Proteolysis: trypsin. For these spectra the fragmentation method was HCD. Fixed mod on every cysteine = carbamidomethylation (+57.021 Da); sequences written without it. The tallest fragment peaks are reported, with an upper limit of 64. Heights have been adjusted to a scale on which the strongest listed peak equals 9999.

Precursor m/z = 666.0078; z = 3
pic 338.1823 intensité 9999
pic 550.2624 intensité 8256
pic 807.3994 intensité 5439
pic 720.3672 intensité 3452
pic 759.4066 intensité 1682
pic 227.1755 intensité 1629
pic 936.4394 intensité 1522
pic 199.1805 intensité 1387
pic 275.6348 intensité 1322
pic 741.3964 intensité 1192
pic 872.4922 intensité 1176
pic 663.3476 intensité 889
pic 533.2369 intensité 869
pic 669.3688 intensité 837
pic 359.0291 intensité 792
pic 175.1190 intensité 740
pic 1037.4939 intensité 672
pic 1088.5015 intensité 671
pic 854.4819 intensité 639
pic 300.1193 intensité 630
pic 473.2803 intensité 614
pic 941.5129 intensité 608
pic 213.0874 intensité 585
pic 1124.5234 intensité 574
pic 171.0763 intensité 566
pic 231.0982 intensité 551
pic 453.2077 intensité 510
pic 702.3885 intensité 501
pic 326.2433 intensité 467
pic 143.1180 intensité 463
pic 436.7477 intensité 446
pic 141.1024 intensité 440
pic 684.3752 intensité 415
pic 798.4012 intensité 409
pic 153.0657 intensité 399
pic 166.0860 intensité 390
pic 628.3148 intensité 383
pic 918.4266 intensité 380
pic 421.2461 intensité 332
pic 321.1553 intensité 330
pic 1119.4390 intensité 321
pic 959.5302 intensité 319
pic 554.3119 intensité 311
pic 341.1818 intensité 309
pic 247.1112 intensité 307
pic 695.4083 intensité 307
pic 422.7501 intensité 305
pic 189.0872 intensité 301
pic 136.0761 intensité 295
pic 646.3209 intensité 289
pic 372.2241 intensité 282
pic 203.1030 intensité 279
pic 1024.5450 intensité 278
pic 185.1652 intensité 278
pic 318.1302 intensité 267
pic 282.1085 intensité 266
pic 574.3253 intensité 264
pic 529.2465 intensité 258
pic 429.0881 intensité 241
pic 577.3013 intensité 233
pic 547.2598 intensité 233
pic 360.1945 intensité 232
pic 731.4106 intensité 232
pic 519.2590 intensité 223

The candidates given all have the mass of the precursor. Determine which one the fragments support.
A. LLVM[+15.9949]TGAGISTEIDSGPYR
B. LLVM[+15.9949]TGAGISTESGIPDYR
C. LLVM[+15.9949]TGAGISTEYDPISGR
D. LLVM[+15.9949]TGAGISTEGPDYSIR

B.

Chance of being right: 0.99
Interpreted peaks: 338.1823 (y2); 550.2624 (y4); 807.3994 (y7); 720.3672 (y6); 759.4066 (b8); 227.1755 (b2); 936.4394 (y8); 199.1805 (a2); 275.6348 (y4++); 741.3964 (b8-H2O); 872.4922 (b9); 663.3476 (y5); 533.2369 (y4-NH3); 175.1190 (y1); 1037.4939 (y9); 854.4819 (b9-H2O); 300.1193 (int. STE-H2O); 473.2803 (b4); 941.5129 (b10-H2O); 213.0874 (int. PD); 1124.5234 (y10); 171.0763 (int. ST-H2O); 231.0982 (int. TE); 453.2077 (y3); 702.3885 (b7); 326.2433 (b3); 684.3752 (b7-H2O); 628.3148 (y18+++); 918.4266 (y8-H2O); 321.1553 (y2-NH3); 959.5302 (b10); 247.1112 (int. VM[+15.9949]); 695.4083 (b8-CH4SO); 189.0872 (int. ST); 136.0761 (imm(Y)); 646.3209 (y5-NH3); 203.1030 (int. TE-CO); 318.1302 (int. STE); 574.3253 (b5); 360.1945 (int. LVM[+15.9949]); 731.4106 (a8)